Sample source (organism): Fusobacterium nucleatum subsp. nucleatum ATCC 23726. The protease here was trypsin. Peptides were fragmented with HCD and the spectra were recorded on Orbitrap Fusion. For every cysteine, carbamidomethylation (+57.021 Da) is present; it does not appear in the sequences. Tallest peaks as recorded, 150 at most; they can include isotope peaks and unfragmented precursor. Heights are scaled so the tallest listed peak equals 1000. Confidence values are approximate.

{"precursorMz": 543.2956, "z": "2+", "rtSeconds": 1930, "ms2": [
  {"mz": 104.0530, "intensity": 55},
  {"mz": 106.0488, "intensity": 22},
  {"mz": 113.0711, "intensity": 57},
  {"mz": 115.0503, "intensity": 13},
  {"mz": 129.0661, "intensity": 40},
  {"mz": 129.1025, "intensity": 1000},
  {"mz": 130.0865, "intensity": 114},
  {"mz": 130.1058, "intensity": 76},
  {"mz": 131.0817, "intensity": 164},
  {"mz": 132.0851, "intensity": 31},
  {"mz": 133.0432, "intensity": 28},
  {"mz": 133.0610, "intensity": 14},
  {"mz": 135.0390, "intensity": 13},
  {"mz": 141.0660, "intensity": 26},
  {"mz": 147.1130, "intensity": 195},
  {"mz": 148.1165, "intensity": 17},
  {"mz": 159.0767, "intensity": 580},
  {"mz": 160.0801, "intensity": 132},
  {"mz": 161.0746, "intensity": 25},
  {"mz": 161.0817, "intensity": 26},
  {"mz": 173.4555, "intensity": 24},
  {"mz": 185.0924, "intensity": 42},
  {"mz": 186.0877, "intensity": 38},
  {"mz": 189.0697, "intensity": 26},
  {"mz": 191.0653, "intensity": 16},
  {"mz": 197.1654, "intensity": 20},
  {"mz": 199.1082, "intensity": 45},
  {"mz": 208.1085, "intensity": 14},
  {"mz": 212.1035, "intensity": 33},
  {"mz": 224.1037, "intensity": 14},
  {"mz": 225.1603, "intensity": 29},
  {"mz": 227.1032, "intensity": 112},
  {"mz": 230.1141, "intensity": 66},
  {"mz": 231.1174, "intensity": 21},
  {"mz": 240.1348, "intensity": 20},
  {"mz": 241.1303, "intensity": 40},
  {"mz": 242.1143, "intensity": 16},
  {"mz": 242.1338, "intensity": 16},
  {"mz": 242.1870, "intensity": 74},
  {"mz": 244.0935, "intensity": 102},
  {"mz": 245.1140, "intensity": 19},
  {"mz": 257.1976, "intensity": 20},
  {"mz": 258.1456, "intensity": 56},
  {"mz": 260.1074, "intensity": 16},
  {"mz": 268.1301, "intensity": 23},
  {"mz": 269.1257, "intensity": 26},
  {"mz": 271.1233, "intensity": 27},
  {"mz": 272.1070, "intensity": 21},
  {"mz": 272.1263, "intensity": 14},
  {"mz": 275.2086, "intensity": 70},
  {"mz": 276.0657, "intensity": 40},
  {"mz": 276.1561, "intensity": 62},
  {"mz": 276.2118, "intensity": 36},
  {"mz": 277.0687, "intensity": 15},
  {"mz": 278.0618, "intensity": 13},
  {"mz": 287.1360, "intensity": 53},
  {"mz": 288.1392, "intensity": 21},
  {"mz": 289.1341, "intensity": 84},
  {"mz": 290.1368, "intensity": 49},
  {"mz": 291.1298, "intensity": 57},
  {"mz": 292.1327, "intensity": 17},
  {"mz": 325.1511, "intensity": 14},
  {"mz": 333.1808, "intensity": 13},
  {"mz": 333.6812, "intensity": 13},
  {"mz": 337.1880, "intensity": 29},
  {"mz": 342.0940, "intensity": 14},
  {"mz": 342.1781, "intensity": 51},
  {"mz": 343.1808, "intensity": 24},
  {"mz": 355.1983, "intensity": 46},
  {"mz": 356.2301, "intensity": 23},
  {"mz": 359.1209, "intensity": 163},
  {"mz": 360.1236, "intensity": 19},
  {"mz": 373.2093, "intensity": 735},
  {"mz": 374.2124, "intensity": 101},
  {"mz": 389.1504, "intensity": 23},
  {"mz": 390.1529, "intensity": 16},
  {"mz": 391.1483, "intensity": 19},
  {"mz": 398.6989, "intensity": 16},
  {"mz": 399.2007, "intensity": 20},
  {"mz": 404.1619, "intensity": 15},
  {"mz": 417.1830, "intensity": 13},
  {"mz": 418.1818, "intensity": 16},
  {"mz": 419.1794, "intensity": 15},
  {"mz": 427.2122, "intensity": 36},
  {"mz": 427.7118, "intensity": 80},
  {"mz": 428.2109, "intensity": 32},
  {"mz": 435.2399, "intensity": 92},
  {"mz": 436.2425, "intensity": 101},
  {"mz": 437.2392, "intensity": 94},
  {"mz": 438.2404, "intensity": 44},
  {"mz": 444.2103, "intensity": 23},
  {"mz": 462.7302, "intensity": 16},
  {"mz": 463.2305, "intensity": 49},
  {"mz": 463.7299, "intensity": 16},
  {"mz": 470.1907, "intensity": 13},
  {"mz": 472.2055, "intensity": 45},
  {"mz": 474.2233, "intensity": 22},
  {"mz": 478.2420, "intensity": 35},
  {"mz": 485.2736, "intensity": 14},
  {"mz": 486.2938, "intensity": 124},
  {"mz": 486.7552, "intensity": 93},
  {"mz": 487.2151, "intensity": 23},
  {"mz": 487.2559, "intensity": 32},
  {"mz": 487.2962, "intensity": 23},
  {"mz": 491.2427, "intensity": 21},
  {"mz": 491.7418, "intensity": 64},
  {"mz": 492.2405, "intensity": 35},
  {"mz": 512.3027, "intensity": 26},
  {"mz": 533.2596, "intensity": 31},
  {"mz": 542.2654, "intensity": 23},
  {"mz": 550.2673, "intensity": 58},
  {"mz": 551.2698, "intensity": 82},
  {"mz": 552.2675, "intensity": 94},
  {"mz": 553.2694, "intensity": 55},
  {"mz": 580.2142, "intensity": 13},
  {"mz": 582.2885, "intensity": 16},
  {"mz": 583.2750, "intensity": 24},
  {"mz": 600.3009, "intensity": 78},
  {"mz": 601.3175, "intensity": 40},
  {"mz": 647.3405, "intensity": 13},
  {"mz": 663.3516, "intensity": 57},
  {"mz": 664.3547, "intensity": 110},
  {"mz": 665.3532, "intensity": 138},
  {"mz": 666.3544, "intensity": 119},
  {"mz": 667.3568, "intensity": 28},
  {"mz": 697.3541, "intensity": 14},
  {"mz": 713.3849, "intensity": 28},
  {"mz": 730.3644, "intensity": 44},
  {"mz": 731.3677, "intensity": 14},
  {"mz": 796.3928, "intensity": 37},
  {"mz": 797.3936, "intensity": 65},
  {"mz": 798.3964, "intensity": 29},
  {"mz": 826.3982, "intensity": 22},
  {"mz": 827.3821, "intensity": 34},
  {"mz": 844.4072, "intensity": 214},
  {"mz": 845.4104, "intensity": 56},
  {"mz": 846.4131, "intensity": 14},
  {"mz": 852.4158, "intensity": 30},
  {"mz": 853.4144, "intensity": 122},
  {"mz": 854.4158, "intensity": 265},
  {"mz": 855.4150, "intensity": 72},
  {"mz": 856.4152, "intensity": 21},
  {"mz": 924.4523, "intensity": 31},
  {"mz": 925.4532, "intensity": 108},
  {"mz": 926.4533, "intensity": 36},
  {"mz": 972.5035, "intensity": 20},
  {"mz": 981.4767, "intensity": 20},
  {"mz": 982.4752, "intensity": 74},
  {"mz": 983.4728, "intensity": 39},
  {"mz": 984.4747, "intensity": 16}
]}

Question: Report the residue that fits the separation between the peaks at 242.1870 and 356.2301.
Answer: Gap 114.0431: asparagine (N), residue mass 114.0429.

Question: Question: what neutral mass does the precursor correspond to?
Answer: Mass (neutral) 1084.577 Da, computed as (m/z − 1.00728) × 2.

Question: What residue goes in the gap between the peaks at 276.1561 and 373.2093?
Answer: The two peaks differ by 97.0532; this matches proline (P), residue mass 97.0528.

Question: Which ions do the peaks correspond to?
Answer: 147.1130 -> y1, 276.1561 -> y2, 373.2093 -> y3, 486.2938 -> y4, 601.3175 -> y5, 730.3644 -> y6, 844.4072 -> y7, 972.5035 -> y8, 486.7552 -> y8^2, 242.1870 -> b2, 356.2301 -> b3, 485.2736 -> b4, 600.3009 -> b5, 713.3849 -> b6, 129.1025 -> y1-H2O, 130.0865 -> y1-NH3, 258.1456 -> y2-H2O, 355.1983 -> y3-H2O, 826.3982 -> y7-H2O, 827.3821 -> y7-NH3, 478.2420 -> y8-NH3^2, 225.1603 -> b2-NH3, 582.2885 -> b5-H2O, 583.2750 -> b5-NH3, 359.1209 -> int NED, 472.2055 -> int NEDI, 487.2151 -> int KNED, 130.1058 -> y1-H2O M+1, 148.1165 -> y1 M+1, 360.1236 -> int NED M+1, 374.2124 -> y3 M+1, 487.2559 -> y8^2 M+1, 731.3677 -> y6 M+1, 845.4104 -> y7 M+1, 846.4131 -> y7 M+2

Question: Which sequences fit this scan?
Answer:
* LKNEDIPEK, probability 99%

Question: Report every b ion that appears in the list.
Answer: b2, b3, b4, b5 and b6.

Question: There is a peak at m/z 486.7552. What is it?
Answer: m/z 486.7552, ion y8^2, the last 8 residues (KNEDIPEK), charge 2+.